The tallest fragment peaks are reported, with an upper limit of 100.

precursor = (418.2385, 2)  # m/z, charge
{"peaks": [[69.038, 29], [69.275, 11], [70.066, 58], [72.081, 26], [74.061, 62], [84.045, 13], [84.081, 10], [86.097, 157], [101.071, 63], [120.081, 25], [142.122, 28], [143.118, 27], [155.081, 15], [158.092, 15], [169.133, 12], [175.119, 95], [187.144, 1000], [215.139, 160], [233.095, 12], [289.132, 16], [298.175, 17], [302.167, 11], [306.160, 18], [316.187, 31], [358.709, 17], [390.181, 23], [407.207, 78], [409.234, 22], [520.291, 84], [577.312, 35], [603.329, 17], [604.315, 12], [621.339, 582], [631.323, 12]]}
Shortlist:
- TITLTMR, probability 99%
Modified residues: none
Formula: C35H66N10O11S
Precursor error: -1.0 ppm
Matched intensity: 87%
Bonds covered: 5 of 6
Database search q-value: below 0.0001
Observed mass: 834.462 Da
Matched peaks:
m/z 74.061: a1
m/z 86.097: imm(L/I)
m/z 158.092: y1-NH3
m/z 175.119: y1
m/z 187.144: a2
m/z 215.139: b2
m/z 233.095: int. TM
m/z 289.132: y2-NH3
m/z 298.175: b3-H2O
m/z 302.167: y5-H2O 2+
m/z 306.160: y2
m/z 316.187: b3
m/z 358.709: y6-H2O 2+
m/z 390.181: y3-NH3
m/z 407.207: y3
m/z 409.234: precursor-H2O 2+
m/z 520.291: y4
m/z 603.329: y5-H2O
m/z 604.315: y5-NH3
m/z 621.339: y5

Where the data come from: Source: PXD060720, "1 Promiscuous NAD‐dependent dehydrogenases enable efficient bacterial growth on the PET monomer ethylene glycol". The sample was sourced from Paracoccus denitrificans SD1. The sample: material: cells. Proteolysis was carried out with trypsin. Spectra were recorded on Orbitrap Exploris 480 using HCD fragmentation.